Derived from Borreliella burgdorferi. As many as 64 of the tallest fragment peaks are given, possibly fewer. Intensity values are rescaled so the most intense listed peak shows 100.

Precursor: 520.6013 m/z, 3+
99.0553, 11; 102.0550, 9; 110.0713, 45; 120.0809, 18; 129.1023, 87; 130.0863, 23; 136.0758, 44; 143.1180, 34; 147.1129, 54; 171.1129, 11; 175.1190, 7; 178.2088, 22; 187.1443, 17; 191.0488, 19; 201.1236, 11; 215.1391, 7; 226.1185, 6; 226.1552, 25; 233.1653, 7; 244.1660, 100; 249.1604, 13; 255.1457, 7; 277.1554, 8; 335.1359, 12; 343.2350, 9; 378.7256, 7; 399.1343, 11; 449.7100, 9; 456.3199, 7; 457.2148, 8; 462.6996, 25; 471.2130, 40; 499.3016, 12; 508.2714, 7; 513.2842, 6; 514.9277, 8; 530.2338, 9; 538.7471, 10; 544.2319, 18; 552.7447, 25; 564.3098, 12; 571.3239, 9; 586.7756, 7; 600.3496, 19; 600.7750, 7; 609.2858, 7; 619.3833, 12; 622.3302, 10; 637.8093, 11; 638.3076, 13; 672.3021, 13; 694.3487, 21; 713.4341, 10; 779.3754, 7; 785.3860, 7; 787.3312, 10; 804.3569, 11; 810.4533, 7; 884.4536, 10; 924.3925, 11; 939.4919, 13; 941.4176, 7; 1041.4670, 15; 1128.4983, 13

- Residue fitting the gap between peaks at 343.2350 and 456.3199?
  The observed gap, 113.0849, agrees with the residue mass of leucine or isoleucine (L/I), 113.0841.

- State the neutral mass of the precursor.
  From (m/z − 1.00728) × 3 we get 1558.782 Da.

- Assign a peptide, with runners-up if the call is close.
  (+42.01)-M(+15.99)N(+0.98)KLEEHYIVPK (0.90)

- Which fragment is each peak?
  102.0550	imm. E
110.0713	imm. H
129.1023	y1-H2O
130.0863	y1-NH3
136.0758	imm. Y
147.1129	y1
226.1552	y2-H2O
244.1660	y2
249.1604	int. YI-CO
277.1554	int. YI
343.2350	y3
378.7256	y6²⁺
456.3199	y4
462.6996	b7-NH3²⁺
471.2130	b7²⁺
513.2842	int. HYIV
514.9277	parent-NH3³⁺
544.2319	b8-NH3²⁺
552.7447	b8²⁺
564.3098	y9²⁺
600.7750	b9-NH3²⁺
609.2858	b9²⁺
619.3833	y5
787.3312	b6-NH3
804.3569	b6
924.3925	b7-NH3
941.4176	b7

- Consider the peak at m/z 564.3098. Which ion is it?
  m/z 564.3098, ion y9²⁺, the last 9 residues (LEEHYIVPK), charge 2+.